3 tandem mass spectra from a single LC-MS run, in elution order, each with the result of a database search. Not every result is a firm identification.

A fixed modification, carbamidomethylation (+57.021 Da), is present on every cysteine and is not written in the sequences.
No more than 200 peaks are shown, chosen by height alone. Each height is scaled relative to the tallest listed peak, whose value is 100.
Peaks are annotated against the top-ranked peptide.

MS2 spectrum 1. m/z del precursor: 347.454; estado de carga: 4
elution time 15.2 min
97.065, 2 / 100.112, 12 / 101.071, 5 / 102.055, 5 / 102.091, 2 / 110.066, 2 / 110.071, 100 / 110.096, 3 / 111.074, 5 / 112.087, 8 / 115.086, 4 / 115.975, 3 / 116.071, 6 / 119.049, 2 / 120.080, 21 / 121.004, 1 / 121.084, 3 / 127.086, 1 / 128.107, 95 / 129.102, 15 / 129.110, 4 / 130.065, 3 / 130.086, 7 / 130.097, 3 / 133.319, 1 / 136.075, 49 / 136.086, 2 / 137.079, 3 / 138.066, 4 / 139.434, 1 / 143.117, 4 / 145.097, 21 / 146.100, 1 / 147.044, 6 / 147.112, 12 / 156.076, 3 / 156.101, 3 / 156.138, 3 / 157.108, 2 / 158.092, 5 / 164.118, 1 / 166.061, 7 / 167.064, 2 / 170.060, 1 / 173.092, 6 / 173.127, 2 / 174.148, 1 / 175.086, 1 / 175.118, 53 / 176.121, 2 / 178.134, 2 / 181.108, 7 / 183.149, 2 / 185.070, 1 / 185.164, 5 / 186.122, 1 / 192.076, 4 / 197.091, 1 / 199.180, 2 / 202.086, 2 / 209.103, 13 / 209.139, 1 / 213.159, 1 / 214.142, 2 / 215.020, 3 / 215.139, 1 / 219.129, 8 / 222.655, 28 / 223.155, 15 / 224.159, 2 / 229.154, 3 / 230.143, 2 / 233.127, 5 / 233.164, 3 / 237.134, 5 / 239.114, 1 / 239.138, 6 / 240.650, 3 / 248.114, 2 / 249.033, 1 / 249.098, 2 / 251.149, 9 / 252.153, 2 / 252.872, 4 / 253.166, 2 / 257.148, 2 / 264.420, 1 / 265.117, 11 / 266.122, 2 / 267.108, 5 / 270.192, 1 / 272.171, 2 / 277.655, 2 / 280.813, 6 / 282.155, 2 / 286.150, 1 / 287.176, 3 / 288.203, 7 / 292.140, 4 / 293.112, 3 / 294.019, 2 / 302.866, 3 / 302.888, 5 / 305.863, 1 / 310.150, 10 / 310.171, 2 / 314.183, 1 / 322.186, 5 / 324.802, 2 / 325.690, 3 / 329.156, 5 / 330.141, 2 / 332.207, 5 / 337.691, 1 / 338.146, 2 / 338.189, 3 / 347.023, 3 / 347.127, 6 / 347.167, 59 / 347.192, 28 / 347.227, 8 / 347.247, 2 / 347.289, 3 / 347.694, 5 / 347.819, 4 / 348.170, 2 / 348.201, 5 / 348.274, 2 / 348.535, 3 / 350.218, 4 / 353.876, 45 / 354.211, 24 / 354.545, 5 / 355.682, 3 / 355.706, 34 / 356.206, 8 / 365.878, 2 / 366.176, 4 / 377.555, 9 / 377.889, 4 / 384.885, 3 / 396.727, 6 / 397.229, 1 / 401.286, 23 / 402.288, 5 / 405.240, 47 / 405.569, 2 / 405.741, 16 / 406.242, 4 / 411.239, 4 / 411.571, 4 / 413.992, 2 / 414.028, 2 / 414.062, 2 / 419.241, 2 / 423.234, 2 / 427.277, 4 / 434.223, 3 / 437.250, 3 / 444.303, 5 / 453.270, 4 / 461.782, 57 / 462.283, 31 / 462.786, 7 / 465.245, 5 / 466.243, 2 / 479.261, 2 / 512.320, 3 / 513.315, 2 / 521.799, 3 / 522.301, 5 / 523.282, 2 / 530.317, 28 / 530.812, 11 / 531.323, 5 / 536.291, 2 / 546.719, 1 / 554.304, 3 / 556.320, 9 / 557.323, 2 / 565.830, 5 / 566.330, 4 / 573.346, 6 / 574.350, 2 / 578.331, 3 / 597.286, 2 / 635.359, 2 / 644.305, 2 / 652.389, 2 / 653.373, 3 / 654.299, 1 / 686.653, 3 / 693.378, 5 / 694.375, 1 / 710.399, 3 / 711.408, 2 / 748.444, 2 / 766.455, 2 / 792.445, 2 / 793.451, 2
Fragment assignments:
| m/z | ion |
|---|---|
| 110.071 | immonium H |
| 128.107 | a1 |
| 461.782 | y7²⁺ |
| 175.118 | y1 |
| 405.240 | y6²⁺ |
| 353.876 | y8³⁺ |
| 355.706 | y5²⁺ |
| 462.283 | y7²⁺+i |
| 222.655 | y3²⁺ |
| 354.211 | y8³⁺+i |
| 145.097 | internal-TA-CO |
| 405.741 | y6²⁺+i |
| 223.155 | internal-HL-CO |
| 209.103 | internal-AH |
| 310.150 | internal-TAH |
| 251.149 | internal-HL |
| 377.555 | y9³⁺ |
| 556.320 | y4-NH3 |
| 356.206 | y5²⁺+i |
| 112.087 | immonium R-NH3 |
| 181.108 | internal-AH-CO |
| 462.786 | y7²⁺+2i |
| 239.138 | b2-H2O |
| 573.346 | y4 |
| 173.092 | internal-TA |
| 396.727 | y6-NH3²⁺ |
| 185.164 | internal-LV-CO |
| 693.378 | y5-NH3 |
| 465.245 | b4 |
| 444.303 | y3 |
| 565.830 | y9²⁺ |
| 354.545 | y8³⁺+2i |
| 111.074 | immonium H+i |
| 158.092 | y1-NH3 |
| 237.134 | internal-VH |
| 233.127 | b4²⁺ |
| 267.108 | internal-HE |
| 322.186 | internal-AHL |
| 102.055 | immonium E |
| 129.110 | a1+i |
| 453.270 | y7-NH3²⁺ |
| 411.239 | y10³⁺ |
| 406.242 | y6²⁺+2i |
| 566.330 | y9²⁺+i |
| 377.889 | y9³⁺+i |
| 292.140 | internal-TAH-H2O |
| 427.277 | y3-NH3 |
| 366.176 | internal-VHE |
| 411.571 | y10³⁺+i |
| 350.218 | internal-HLV |
| 287.176 | y4²⁺ |
| 229.154 | a2 |
| 521.799 | y8-NH3²⁺ |
| 578.331 | b5 |
| 156.101 | b1 |
| 710.399 | y5 |
| 437.250 | a4 |
| 792.445 | y6-NH3 |
| 479.261 | internal-LVHE |
| 574.350 | y4+i |
| 157.108 | y1-H2O |
| 557.323 | y4-NH3+i |
| 224.159 | internal-HL-CO+i |
| 176.121 | y1+i |
| 214.142 | y3-NH3²⁺ |
| 536.291 | internal-HELR |
| 793.451 | y6-NH3+i |
| 257.148 | b2 |
| 249.098 | internal-HE-H2O |
| 423.234 | internal-TAHL |
| 711.408 | y5+i |
| 252.153 | internal-HL+i |
| 397.229 | y6-NH3²⁺+i |
| 146.100 | internal-TA-CO+i |
| 270.192 | internal-LR |
| 694.375 | y5-NH3+i |
| 209.139 | internal-VH-CO |
| 239.114 | internal-HE-CO |
| 213.159 | internal-LV |
First choice: (+42.01)-ITAHLVHELRR (90%)
Monoisotopic mass: 1385.7892 Da; Explained intensity: 59%; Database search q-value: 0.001; Observed mass: 1385.787 Da; Residues whose order the peaks leave open: L9-R10

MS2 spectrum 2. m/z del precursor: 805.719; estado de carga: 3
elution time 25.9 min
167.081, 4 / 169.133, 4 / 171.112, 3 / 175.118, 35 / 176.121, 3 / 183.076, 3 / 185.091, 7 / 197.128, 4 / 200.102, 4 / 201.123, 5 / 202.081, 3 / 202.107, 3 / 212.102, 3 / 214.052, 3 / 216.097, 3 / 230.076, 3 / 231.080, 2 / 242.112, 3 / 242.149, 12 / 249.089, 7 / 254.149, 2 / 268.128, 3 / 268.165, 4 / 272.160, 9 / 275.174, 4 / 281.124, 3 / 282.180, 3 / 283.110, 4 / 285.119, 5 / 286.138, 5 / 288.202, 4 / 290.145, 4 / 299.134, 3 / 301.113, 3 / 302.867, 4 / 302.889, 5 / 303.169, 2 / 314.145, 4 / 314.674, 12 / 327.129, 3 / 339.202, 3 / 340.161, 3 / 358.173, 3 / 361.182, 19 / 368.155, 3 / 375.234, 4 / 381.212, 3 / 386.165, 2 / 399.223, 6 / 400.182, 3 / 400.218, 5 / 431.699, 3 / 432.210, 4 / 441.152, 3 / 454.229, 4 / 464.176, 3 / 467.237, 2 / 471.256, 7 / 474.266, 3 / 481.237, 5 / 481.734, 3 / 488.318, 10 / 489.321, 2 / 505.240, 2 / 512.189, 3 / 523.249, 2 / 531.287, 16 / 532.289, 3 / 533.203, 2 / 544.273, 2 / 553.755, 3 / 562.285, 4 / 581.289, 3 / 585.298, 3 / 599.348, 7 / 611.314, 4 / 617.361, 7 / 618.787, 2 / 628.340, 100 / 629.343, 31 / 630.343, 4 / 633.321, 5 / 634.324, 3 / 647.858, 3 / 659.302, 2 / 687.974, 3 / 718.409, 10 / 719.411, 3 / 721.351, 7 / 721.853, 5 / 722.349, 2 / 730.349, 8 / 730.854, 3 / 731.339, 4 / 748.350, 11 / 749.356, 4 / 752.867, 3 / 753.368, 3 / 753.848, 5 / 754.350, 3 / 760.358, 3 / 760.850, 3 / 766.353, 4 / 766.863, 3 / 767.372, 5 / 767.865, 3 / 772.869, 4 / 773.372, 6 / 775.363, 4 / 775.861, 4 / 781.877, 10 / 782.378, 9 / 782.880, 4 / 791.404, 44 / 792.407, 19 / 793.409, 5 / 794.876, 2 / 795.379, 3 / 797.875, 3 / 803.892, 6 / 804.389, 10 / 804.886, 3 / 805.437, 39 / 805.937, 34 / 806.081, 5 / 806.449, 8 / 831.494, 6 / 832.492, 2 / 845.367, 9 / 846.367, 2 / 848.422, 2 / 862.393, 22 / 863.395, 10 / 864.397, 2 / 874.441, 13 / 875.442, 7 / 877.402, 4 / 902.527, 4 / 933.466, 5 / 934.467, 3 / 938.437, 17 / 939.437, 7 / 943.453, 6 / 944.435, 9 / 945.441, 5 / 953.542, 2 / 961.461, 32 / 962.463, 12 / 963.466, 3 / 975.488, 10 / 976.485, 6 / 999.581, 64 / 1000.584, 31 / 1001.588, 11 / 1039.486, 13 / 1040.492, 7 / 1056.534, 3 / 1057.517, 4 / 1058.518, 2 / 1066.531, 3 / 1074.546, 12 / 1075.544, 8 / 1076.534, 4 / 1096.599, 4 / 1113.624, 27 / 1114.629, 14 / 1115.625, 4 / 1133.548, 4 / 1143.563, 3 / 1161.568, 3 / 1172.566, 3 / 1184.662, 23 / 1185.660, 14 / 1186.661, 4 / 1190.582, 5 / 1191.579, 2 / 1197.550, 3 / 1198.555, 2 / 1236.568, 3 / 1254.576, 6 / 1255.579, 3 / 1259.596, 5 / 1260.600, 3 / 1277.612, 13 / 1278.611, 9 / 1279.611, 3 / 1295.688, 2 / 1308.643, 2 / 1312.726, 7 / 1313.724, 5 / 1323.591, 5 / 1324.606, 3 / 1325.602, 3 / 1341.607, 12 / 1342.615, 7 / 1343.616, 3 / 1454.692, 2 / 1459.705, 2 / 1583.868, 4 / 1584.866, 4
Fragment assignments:
| m/z | ion |
|---|---|
| 628.340 | y6 |
| 791.404 | y7 |
| 175.118 | y1 |
| 961.461 | b8 |
| 629.343 | y6+i |
| 361.182 | y3 |
| 792.407 | y7+i |
| 938.437 | y8 |
| 531.287 | y5 |
| 1039.486 | y9 |
| 874.441 | y8-CH4SO |
| 1277.612 | y13-CH4SO |
| 1341.607 | y13 |
| 962.463 | b8+i |
| 1074.546 | b9 |
| 242.149 | internal-GIA |
| 314.674 | y6²⁺ |
| 975.488 | y9-CH4SO |
| 944.435 | b8-NH3 |
| 1278.611 | y13-CH4SO+i |
| 730.349 | b6-H2O |
| 1075.544 | b9+i |
| 1040.492 | y9+i |
| 1342.615 | y13+i |
| 249.089 | internal-TM(+15.99) |
| 939.437 | y8+i |
| 875.442 | y8-CH4SO+i |
| 976.485 | y9-CH4SO+i |
| 943.453 | b8-H2O |
| 1254.576 | y12 |
| 481.237 | b8²⁺ |
| 400.218 | b3 |
| 1323.591 | y13-H2O |
| 201.123 | internal-LS |
| 1190.582 | y12-CH4SO |
| 793.409 | y7+2i |
| 945.441 | b8-NH3+i |
| 454.229 | internal-PGIAD |
| 290.145 | y2 |
| 731.339 | b6-NH3 |
| 630.343 | y6+2i |
| 611.314 | y6-NH3 |
| 1133.548 | y11-CH4SO |
| 1076.534 | y10-CH4SO |
| 268.165 | internal-PGI |
| 1343.616 | y13+2i |
| 474.266 | y4 |
| 171.112 | internal-GI |
| 1255.579 | y12+i |
| 1197.550 | y11 |
| 176.121 | y1+i |
| 1056.534 | b9-H2O |
| 1279.611 | y13-CH4SO+2i |
| 481.734 | b8²⁺+i |
| 532.289 | y5+i |
| 1236.568 | y12-H2O |
| 202.081 | internal-SGG |
| 963.466 | b8+2i |
| 339.202 | internal-PGIA |
| 216.097 | internal-GGT |
| 618.787 | y12-H2O²⁺ |
| 1459.705 | b14-H2O |
| 1454.692 | y14 |
| 231.080 | internal-TM(+15.99)-H2O |
| 1191.579 | y12-CH4SO+i |
| 1198.555 | y11+i |
First choice: (+43.01)-KDLYANNVLSGGTTM(+15.99)YPGIADR (80%)
Observed mass: 2414.135 Da

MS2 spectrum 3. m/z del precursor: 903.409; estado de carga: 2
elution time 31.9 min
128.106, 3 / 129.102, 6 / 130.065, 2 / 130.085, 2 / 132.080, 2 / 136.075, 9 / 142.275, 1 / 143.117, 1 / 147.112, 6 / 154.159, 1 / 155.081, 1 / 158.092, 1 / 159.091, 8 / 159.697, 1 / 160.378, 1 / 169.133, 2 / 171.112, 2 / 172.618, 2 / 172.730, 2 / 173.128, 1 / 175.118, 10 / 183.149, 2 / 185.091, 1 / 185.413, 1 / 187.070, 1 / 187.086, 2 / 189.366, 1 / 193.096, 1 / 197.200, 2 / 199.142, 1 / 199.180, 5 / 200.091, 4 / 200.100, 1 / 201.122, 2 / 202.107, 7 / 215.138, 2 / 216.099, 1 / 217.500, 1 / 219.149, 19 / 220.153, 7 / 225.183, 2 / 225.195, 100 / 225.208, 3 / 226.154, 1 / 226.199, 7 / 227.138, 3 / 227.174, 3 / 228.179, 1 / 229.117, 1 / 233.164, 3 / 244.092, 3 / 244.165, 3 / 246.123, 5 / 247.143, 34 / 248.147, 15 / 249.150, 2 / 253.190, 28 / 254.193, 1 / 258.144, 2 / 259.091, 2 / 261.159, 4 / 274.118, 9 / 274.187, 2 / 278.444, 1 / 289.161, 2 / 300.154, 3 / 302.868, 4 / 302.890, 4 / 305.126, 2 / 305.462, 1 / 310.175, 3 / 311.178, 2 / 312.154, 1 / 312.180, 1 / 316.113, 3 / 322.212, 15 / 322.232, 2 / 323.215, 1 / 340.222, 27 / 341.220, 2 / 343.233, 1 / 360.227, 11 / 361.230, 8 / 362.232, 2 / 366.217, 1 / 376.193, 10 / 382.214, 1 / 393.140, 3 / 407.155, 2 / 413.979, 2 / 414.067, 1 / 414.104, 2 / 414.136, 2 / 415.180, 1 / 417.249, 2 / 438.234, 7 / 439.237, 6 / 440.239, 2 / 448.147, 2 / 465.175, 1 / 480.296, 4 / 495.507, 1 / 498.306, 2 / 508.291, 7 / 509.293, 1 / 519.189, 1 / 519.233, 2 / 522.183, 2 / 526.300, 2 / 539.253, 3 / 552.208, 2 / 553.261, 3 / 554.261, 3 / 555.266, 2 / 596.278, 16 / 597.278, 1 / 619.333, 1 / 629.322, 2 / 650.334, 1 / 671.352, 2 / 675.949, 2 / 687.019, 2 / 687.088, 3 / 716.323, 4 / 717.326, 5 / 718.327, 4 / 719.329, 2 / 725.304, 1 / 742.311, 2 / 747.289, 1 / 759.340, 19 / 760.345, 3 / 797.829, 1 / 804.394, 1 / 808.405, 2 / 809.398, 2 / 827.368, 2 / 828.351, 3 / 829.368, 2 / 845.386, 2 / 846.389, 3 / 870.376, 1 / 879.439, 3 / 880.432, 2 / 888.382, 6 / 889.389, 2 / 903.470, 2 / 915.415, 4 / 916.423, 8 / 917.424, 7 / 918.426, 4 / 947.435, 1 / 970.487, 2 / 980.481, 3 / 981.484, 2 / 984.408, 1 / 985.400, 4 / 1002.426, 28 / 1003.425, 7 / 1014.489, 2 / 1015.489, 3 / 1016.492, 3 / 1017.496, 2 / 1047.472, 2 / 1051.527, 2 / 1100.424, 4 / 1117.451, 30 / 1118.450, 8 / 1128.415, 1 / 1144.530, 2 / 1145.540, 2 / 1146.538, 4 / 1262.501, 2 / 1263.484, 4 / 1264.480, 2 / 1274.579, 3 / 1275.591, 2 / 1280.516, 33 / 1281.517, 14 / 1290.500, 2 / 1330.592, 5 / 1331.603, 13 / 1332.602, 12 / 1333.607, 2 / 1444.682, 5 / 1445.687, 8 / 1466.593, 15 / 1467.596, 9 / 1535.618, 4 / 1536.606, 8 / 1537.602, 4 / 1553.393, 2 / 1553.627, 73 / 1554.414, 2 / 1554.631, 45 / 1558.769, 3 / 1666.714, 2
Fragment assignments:
| m/z | ion |
|---|---|
| 225.195 | a2 |
| 1553.627 | y12 |
| 1554.631 | y12+i |
| 1280.516 | y10 |
| 1117.451 | y9 |
| 1002.426 | y8 |
| 253.190 | b2 |
| 340.222 | b3 |
| 759.340 | y6 |
| 596.278 | y5 |
| 322.212 | b3-H2O |
| 1466.593 | y11 |
| 1281.517 | y10+i |
| 175.118 | y1 |
| 376.193 | y3 |
| 136.075 | immonium Y |
| 274.118 | internal-SW |
| 1467.596 | y11+i |
| 159.091 | immonium W |
| 1536.606 | y12-NH3 |
| 1118.450 | y9+i |
| 1003.425 | y8+i |
| 508.291 | b4-H2O |
| 226.199 | a2+i |
| 888.382 | y7 |
| 246.123 | internal-SW-CO |
| 1535.618 | y12-H2O |
| 1537.602 | y12-NH3+i |
| 1263.484 | y10-NH3 |
| 1100.424 | y9-NH3 |
| 985.400 | y8-NH3 |
| 244.092 | internal-NE |
| 760.345 | y6+i |
| 539.253 | y4 |
| 393.140 | internal-YDN |
| 889.389 | y7+i |
| 407.155 | internal-NEY |
| 742.311 | y6-NH3 |
| 498.306 | a4 |
| 552.208 | internal-SWYD |
| 1264.480 | y10-NH3+i |
| 201.122 | internal-IS |
| 522.183 | internal-YDNE |
| 289.161 | y2 |
| 1047.472 | b8 |
| 526.300 | b4 |
| 1262.501 | y10-H2O |
| 671.352 | b5-H2O |
| 1666.714 | y13 |
| 597.278 | y5+i |
| 158.092 | y1-NH3 |
| 465.175 | internal-WYD |
| 870.376 | y7-H2O |
| 323.215 | b3-H2O+i |
| 173.128 | internal-IS-CO |
| 509.293 | b4-H2O+i |
| 804.394 | b6 |
| 254.193 | b2+i |
| 984.408 | y8-H2O |
| 216.099 | internal-NE-CO |
First choice: (+26.02)-LISWYDNEYGYSNR (75%)
Observed mass: 1804.803 Da

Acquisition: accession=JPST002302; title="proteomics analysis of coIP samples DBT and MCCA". Material from Mus musculus was analysed. Recorded for this sample: genotype: wild type; treatment: anti-MCCA antibody pull-down. For digestion, trypsin was used. Precursors were fragmented using HCD; instrument: Q Exactive.